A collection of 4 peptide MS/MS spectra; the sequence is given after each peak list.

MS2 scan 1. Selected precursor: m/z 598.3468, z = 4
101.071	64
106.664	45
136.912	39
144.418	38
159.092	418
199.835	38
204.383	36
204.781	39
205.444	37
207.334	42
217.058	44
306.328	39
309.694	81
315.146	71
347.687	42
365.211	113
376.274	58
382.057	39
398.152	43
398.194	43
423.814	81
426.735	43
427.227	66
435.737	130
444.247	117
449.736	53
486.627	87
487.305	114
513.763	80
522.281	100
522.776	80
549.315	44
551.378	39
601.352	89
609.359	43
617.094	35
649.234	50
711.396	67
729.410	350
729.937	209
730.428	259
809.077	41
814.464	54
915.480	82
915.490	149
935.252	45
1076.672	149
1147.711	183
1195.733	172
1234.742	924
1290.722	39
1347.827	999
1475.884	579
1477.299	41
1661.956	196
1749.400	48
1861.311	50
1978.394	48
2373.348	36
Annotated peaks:
ion	m/z
immonium Q	101.071
immonium W	159.092
int(QW)	315.146
b4++	365.211
y1	376.274
y3++	423.814
b5-NH3++	449.736
b2	487.305
b6-NH3++	513.763
b6++	522.281
b3	601.352
y7-NH3++	609.359
b4-H2O	711.396
b4	729.410
y9-NH3++	729.937
b5	915.490
y5	1076.672
y6	1147.711
y7	1234.742
y8	1347.827
y9	1475.884
y10	1661.956
Candidate: EK[TMT6plex]NQWQLSADDLK[TMT6plex]K[TMT6plex] (confident, 98%)
Chemical formula: C98[13C]12H179N24[15N]3O31
Bond coverage: 10 of 13
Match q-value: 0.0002
Species: Mus musculus

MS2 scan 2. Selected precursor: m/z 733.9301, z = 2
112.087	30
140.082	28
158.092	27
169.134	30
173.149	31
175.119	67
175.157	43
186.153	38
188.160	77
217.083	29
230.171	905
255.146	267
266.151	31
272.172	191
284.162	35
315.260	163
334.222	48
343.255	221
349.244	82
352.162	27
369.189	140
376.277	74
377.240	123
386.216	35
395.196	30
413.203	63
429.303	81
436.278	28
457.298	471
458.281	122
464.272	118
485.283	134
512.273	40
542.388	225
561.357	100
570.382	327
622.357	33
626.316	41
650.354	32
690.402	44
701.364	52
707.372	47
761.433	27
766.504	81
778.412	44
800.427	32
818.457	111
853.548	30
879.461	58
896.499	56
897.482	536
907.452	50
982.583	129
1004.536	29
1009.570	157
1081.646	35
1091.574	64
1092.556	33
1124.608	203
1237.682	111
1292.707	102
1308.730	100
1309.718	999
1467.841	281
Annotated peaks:
ion	m/z
immonium R-NH3	112.087
y1-NH3	158.092
y1	175.119
int(SQ[Deamidated])	217.083
whole tag	230.171
y2-NH3	255.146
int(PVS-H2O)	266.151
y2	272.172
int(PVS)	284.162
a1	315.260
b1	343.255
y3-NH3	369.189
y3	386.216
int(PVSQ[Deamidated])	413.203
a2	429.303
b2	457.298
y4	485.283
int(PVSQ[Deamidated]V)	512.273
a3	542.388
b3	570.382
int(PVSQ[Deamidated]VN)	626.316
y6	701.364
b5	766.504
y7	800.427
y8	897.482
b7	982.583
b8	1081.646
y10	1124.608
Candidate: [TMT6plex]-LNIPVSQ[Deamidated]VNPR (confident, 99%)
Chemical formula: C62[13C]4H112N17[15N]O19
Bond coverage: 9 of 10
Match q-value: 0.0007

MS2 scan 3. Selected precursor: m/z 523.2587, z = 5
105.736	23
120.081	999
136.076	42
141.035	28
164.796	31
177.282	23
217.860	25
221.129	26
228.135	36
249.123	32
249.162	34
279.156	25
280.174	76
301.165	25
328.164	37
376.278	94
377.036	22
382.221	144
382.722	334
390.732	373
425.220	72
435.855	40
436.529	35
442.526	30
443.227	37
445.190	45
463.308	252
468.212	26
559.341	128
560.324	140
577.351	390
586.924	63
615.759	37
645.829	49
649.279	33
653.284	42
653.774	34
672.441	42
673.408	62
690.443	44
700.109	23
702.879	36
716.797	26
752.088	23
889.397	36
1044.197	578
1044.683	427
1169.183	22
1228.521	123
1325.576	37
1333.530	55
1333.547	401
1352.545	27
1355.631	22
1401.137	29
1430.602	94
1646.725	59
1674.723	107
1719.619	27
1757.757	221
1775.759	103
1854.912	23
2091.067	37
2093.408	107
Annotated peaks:
ion	m/z
immonium F	120.081
int(FT-CO)	221.129
int(LN)	228.135
int(FT)	249.123
y3-H2O++	280.174
y1	376.278
int(PPFT)	443.227
b10+++	445.190
y2	463.308
y3-H2O	559.341
y3-NH3	560.324
y3	577.351
y4-NH3	673.408
y4	690.443
b10	1333.547
b11	1430.602
a13	1646.725
b13	1674.723
b14-H2O	1757.757
b14	1775.759
Candidate: FSEHFSIHC[Propionamide]C[Propionamide]PPFTFLNSK[TMT6plex] (fairly confident, 90%)
Chemical formula: C118[13C]4H175N28[15N]O31S2
Bond coverage: 8 of 18
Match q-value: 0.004
Species: Mus musculus

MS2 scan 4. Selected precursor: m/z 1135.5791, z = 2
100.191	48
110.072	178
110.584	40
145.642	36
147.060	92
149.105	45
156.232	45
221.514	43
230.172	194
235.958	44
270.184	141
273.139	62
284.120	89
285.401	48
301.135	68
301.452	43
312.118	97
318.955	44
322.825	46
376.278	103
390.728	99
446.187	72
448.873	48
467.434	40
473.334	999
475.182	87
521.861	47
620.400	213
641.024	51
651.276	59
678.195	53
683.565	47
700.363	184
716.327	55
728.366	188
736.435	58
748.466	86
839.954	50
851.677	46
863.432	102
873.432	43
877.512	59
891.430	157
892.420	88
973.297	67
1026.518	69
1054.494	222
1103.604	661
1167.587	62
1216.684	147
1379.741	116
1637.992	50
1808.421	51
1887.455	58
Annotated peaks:
ion	m/z
immonium H	110.072
whole tag	230.172
b3	270.184
int(HY-CO)	273.139
int(C[Propionamide]H-CO)	284.120
int(HY)	301.135
int(C[Propionamide]H)	312.118
y1	376.278
y2	473.334
int(C[Propionamide]HY)	475.182
y3	620.400
a6	700.363
b6	728.366
y4	748.466
a7	863.432
b7-H2O	873.432
y5	877.512
b7	891.430
b8	1054.494
y7	1103.604
b9	1167.587
y8	1216.684
y9	1379.741
Candidate: VLGFC[Propionamide]HYYLPEEQFPK[TMT6plex] (confident, 99%)
Chemical formula: C106[13C]4H157N22[15N]O27S
Bond coverage: 10 of 15
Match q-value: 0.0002
Species: Mus musculus

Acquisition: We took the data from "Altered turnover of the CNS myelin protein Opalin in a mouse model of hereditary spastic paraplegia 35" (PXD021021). The origin of the sample is Mus musculus. Proteolysis was carried out with trypsin. Analysis was carried out on LTQ Orbitrap Velos. Multiply charged fragments may be listed at their singly charged m/z, since the data were charge-deconvoluted.